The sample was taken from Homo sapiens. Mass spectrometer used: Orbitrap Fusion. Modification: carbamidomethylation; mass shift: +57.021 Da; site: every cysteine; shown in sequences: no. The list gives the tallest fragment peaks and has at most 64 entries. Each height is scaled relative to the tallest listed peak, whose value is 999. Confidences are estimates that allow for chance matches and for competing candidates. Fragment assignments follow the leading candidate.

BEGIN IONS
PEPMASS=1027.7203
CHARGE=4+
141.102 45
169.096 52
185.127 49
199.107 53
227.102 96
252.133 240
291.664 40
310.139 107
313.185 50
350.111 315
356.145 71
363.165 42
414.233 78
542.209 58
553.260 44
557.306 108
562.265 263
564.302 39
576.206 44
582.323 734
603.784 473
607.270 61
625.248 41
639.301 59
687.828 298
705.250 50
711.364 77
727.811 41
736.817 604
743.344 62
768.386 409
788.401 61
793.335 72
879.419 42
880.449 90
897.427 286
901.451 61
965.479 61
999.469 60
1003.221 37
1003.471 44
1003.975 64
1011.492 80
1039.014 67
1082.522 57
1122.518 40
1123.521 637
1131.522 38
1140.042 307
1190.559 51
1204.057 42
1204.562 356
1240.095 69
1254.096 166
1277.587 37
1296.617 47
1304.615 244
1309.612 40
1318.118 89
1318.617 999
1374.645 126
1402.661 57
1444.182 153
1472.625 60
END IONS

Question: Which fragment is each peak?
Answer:
185.13 y1 +R[+10.0083]
313.19 y2 +Q
414.23 y3 +T
582.32 y5 +PA
291.66 y5 2+
711.36 y6 +E
768.39 y7 +G
897.43 y8 +E
1123.52 y10 +PE
562.27 y10 2+
1472.63 y13 +PAT[+79.9663]
736.82 y13 2+
557.31 b4
880.45 b7 +PPE
1011.49 b8 +M
788.40 b13 2+
901.45 b15 2+ +PE
965.48 b16 2+ +Q
1039.01 b17 2+ +F
1082.52 b18 2+ +S
1140.04 b19 2+ +D
1204.56 b20 2+ +E
1254.10 b21 2+ +V
1318.62 b22 2+ +E
879.42 b22 3+
1402.66 b24 2+ +PA
199.11 y3-NH3 2+
553.26 y10-H2O 2+
603.78 y11-H3PO4 2+
1277.59 y12-H3PO4
639.30 y12-H3PO4 2+
1374.65 y13-H3PO4
687.83 y13-H3PO4 2+
727.81 y13-H2O 2+
1131.52 b19-NH3 2+
1309.61 b22-H2O 2+
1444.18 b25-H3PO4 2+
1003.22 precursor-H3PO4 4+
141.10 PA-CO internal
169.10 PA internal
227.10 PE internal
350.11 PAT[+79.9663] internal
356.15 PEE internal
363.17 QFS internal
542.21 PEEGE internal
576.21 PAT[+79.9663]PE internal
705.25 PAT[+79.9663]PEE internal
1003.47 precursor-H3PO4 4+ iso1

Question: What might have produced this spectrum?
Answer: R[+10.0083]YVQPPEMIGPMR[+10.0083]PEQFSDEVEPAT[+79.9663]PEEGEPATQR[+10.0083] [high, 99%]